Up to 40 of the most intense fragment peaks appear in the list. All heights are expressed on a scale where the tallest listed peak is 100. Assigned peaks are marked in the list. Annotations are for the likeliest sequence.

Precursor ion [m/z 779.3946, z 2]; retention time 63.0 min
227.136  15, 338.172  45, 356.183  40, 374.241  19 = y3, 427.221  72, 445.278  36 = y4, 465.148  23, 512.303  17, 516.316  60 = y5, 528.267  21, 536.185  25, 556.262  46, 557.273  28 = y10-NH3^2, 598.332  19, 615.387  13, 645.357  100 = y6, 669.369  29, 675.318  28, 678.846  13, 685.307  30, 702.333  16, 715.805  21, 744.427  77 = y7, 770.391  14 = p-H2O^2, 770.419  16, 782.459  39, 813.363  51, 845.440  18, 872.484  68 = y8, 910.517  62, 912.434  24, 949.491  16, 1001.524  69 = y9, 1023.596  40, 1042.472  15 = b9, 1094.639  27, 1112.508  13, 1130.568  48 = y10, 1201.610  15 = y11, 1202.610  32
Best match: LNEAEEQVEAALNK
Conf.: almost certain, 99%
Mods: none; Elemental formula: C65H108N18O26; Mass error: +4.1 ppm; Share of listed intensity explained: 40%; Cleavages seen: 9 of 13; Precursor neutral mass: 1556.775 Da; Order not shown by the fragments: L1-E3, L12-K14

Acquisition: This one is from Adineta vaga. Recorded for this sample: material: whole animal soluble protein extract. Proteolysis was carried out with trypsin. These spectra were measured on timsTOF Pro.